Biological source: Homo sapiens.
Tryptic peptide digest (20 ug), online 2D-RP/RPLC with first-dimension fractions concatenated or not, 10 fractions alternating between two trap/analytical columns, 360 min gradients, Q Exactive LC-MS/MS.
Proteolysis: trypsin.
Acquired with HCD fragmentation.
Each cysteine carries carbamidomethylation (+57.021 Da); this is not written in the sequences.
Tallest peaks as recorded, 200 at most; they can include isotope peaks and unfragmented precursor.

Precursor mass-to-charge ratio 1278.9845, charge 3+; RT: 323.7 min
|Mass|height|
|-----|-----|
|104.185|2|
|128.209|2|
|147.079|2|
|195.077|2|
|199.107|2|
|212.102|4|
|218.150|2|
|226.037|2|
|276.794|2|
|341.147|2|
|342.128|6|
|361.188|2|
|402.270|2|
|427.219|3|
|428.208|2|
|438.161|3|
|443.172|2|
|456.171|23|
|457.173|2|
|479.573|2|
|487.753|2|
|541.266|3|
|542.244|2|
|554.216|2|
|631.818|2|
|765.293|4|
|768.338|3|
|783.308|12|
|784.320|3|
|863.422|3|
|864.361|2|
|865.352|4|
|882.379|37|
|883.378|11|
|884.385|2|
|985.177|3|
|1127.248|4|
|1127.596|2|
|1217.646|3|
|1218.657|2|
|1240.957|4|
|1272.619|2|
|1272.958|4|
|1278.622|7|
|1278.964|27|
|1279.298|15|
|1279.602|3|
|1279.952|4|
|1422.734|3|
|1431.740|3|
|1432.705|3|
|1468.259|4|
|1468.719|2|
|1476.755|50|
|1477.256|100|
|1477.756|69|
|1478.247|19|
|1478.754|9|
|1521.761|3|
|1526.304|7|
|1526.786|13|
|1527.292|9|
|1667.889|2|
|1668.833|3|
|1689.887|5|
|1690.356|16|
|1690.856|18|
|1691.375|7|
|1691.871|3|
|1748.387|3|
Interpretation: NPEDPTEVPGGFLSDLNLASLHVVDAALVDCSVALAK isolated at M+1 - probable
Calculated mass: 3832.9193 Da
Explained intensity: 69%
Source protein: Glutamine--tRNA ligase (QARS1, P47897)
Fragment assignments: b29-H2O++ = 1477.256, b29-H2O++ 13C = 1477.756, y29++ = 1476.755, b8+ = 882.379, b4+ = 456.171, b29-H2O++ 13C2 = 1478.247, b7+ = 783.308, b8+ 13C = 883.378, b29-H2O++ 13C3 = 1478.754, y30++ = 1526.304, int(PED) = 342.128, y33++ = 1689.887, b2+ = 212.102, precursor-H2O+++ 13C = 1272.958, b8-NH3+ = 865.352, b7-H2O+ = 765.293, y29-NH3++ = 1468.259, y8+ = 863.422, y12+ = 1217.646, int(PTEV) = 427.219, b4-H2O+ = 438.161, y14+ = 1431.740, b8-H2O+ = 864.361, y16+ = 1667.889, y12+ 13C = 1218.657, b4+ 13C = 457.173, precursor-H2O+++ = 1272.619, b8+ 13C2 = 884.385, b3+ = 341.147, y2+ = 218.150, y4+ = 402.270, int(EDPT) = 443.172, b2-NH3+ = 195.077, int(PT) = 199.107